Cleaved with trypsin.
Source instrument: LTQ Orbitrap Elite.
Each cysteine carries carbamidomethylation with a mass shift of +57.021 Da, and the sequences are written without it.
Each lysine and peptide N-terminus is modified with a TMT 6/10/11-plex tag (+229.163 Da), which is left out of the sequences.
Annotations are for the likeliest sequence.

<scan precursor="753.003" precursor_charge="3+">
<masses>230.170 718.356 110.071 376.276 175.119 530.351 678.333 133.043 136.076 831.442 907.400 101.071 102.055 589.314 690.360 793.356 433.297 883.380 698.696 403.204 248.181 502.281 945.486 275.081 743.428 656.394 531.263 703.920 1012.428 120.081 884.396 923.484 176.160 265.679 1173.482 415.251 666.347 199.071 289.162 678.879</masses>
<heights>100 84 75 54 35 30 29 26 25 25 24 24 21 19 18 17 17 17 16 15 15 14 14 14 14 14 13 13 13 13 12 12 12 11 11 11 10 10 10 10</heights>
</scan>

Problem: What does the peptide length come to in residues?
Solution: Residue count: 18.

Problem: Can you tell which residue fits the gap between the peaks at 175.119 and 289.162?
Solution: Gap of 114.043 observed, consistent with residue mass 114.043 for asparagine (N).

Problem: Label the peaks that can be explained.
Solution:
* 175.119 = y1
* 289.162 = y2
* 403.204 = y3
* 531.263 = y4
* 678.333 = y5
* 793.356 = y6
* 907.400 = y7
* 415.251 = b3
* 502.281 = b4
* 589.314 = b5
* 718.356 = b6
* 831.442 = b7
* 945.486 = b8
* 690.360 = a6
* 101.071 = imm. Q
* 102.055 = imm. E
* 120.081 = imm. F
* 133.043 = imm. C(cam)
* 230.170 = tag ion

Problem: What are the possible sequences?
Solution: GAGSSEINCNMNDFQNNR [near certain, 99%]

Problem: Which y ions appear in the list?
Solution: y1, y2, y3, y4, y5, y6 and y7.

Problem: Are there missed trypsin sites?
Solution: The peptide contains none.

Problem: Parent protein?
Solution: Vacuolar protein sorting 13 homolog D (Vps13d, A0A8I6GHP9), residues 3569 to 3586; it is shared, with other genes numbering 1.